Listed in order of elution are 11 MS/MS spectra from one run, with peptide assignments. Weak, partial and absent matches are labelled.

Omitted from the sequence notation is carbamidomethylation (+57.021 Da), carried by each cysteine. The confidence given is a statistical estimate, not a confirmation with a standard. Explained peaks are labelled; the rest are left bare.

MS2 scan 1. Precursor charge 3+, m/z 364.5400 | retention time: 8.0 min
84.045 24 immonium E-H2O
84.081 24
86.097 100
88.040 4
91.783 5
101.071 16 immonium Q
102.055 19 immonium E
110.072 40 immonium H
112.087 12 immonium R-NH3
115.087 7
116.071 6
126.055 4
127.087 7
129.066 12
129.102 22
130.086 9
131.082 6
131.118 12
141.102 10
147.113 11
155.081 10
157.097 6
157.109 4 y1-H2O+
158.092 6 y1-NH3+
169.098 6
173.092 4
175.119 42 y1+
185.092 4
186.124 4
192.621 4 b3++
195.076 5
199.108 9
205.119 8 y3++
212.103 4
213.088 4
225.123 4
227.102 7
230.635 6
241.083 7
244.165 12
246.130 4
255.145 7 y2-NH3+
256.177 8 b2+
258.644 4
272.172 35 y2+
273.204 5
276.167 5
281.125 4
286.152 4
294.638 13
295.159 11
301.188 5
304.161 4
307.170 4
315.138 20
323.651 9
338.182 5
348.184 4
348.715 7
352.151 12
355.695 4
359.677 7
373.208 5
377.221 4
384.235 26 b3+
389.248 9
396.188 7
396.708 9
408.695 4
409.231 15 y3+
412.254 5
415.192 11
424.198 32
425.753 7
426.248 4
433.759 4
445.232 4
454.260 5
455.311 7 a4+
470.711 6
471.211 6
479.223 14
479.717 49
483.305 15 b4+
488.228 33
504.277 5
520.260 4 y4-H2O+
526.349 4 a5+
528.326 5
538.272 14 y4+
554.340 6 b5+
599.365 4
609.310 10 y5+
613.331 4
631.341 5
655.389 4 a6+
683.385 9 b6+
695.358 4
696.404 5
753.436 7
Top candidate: RVQVAEHPR [99%]

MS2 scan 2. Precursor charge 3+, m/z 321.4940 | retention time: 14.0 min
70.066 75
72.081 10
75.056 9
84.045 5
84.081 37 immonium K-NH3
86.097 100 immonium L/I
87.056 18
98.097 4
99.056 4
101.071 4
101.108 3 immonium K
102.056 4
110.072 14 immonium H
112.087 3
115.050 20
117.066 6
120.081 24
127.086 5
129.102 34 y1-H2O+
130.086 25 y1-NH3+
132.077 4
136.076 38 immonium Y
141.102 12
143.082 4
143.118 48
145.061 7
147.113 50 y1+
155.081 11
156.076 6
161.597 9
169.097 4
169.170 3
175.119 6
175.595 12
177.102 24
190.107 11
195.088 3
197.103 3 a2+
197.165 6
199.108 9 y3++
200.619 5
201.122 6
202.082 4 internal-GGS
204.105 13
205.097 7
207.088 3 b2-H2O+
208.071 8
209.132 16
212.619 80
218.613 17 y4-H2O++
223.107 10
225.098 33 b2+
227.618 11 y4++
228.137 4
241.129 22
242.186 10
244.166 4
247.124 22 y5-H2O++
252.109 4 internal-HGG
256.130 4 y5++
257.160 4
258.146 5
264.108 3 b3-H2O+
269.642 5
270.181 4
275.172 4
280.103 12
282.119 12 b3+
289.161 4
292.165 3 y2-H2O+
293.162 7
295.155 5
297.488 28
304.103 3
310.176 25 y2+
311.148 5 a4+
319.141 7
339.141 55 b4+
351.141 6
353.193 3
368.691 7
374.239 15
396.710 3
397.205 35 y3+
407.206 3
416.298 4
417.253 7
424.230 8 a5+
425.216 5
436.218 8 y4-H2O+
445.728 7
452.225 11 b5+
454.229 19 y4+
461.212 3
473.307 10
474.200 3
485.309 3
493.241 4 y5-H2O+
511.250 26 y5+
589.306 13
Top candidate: SHGGLGGSYK [99%]

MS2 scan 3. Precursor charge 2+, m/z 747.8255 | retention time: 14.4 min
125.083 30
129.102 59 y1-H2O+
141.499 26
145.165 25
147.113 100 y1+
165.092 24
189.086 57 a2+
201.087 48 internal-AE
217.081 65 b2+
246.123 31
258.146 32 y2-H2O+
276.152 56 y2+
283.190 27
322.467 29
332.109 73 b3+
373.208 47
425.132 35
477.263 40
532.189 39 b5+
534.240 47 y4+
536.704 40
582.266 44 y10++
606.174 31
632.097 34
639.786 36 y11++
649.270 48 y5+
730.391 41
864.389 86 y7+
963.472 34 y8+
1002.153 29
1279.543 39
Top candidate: SEDAEVSKDEEEK [99%]

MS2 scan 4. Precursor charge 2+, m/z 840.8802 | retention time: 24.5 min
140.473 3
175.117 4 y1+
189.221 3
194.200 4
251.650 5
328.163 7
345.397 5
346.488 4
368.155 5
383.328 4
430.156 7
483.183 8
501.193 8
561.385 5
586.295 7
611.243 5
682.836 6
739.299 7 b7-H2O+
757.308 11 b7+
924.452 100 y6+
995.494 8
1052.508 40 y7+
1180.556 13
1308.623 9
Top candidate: DAPEDTQYFLYYR [90%]

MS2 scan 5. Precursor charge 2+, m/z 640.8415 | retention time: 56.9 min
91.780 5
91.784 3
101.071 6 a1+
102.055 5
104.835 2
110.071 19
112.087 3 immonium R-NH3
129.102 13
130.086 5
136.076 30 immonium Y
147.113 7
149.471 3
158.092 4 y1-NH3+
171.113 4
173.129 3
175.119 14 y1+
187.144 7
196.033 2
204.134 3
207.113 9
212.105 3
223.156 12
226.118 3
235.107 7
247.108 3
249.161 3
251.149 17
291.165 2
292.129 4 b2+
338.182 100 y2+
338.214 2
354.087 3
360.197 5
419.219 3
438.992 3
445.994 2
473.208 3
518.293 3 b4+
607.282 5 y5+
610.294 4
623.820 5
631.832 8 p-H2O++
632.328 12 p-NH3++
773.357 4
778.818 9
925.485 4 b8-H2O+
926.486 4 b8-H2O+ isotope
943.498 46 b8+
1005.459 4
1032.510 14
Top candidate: QYLLRPGDYR [98%]

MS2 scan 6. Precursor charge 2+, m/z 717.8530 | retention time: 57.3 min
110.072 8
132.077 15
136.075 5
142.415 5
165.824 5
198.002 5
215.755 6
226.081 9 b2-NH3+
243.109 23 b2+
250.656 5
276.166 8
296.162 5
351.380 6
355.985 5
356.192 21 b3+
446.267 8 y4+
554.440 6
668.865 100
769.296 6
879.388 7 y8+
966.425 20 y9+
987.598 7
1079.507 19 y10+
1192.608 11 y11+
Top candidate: NQLLSCSADGTIR [90%]

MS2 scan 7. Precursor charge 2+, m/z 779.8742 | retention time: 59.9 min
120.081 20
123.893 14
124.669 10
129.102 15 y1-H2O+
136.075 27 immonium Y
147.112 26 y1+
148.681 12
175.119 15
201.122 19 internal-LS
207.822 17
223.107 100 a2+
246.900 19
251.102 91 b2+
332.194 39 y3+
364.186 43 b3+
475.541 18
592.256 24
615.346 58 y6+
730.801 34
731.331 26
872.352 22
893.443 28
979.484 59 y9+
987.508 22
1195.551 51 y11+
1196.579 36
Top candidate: SYLSESYNPSVGQK [90%]

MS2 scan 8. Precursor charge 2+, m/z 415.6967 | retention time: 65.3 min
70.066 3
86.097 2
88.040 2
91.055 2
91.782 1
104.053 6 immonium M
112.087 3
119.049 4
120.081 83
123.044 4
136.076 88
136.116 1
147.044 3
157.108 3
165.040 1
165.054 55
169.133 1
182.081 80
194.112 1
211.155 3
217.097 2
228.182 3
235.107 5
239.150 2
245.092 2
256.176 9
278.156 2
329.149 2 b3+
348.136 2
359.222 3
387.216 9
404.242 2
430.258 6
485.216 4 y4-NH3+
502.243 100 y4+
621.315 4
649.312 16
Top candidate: AQEM[+15.9949]AHK [30%]

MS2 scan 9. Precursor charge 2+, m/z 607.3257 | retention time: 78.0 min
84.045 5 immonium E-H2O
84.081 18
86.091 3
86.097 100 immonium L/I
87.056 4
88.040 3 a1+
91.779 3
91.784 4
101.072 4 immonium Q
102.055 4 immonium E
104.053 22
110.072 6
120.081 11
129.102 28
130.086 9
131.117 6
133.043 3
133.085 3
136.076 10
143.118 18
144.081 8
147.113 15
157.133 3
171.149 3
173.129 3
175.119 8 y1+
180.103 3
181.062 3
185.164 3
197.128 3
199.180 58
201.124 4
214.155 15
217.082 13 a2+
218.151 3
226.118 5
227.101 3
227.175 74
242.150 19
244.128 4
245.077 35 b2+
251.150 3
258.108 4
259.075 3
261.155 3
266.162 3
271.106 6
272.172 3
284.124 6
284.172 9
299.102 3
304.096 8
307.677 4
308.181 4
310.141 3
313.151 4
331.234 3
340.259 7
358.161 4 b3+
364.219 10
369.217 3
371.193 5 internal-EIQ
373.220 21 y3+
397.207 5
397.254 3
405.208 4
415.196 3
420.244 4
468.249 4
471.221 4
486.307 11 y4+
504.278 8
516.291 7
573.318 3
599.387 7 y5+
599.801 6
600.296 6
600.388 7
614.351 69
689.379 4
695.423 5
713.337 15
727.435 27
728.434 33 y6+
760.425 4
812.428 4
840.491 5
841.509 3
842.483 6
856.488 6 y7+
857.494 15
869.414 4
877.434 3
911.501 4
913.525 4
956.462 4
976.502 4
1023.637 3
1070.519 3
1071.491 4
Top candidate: DEIQEILPTR [99%]

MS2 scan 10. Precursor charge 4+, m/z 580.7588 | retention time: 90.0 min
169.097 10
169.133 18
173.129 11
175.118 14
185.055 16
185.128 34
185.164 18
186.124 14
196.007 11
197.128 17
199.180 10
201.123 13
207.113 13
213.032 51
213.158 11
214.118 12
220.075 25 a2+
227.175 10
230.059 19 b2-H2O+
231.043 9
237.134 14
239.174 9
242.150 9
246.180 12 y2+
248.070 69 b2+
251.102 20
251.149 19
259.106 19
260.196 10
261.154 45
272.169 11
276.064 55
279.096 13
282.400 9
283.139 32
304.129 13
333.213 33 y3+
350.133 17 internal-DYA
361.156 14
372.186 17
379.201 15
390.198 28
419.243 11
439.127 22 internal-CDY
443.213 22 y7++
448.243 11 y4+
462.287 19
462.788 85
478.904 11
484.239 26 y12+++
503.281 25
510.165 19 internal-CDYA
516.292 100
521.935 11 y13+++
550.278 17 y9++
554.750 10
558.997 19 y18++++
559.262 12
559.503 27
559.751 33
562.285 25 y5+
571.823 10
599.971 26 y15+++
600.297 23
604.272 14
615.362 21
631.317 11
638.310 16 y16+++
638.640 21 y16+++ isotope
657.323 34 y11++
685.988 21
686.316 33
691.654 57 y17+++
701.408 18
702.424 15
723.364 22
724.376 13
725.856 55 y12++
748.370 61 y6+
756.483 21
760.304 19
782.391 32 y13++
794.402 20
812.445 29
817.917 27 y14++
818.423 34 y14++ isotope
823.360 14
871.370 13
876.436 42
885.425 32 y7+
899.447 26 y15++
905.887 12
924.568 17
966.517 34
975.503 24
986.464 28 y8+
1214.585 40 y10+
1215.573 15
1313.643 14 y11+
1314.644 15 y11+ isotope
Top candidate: SCCDYALHVDITHWNDSVK [99%]

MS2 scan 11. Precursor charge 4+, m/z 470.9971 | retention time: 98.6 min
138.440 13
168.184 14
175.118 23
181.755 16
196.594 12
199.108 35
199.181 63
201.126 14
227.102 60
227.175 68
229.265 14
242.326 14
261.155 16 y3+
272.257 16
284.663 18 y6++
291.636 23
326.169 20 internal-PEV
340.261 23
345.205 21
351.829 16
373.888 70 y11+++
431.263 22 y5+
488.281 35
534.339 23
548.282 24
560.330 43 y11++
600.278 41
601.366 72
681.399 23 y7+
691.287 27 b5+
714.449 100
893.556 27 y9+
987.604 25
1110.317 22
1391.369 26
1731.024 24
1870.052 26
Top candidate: KWDTCAPEVILHAVGGK [90%]

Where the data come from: Source organism: Mus musculus. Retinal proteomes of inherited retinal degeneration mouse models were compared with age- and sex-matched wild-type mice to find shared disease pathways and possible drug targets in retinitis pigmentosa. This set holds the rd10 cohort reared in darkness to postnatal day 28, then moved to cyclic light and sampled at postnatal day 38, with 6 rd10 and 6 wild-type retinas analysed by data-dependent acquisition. Frozen retinas ground in liquid nitrogen, lysed in SDC buffer, reduced with TCEP, alkylated with chloroacetamide, digested with Lys-C and trypsin, desalted on C18; label-free DDA LC-MS/MS on Q Exactive, MaxQuant/MaxLFQ quantification. Sample details: material: retina; genotype: wild type; health: healthy; time: postnatal day 38; setting: dark rearing to postnatal day 28, then cyclic light rearing for 9 days; sex: male. The digesting enzyme was trypsin. Peptides were fragmented with HCD and the spectra were recorded on Q Exactive.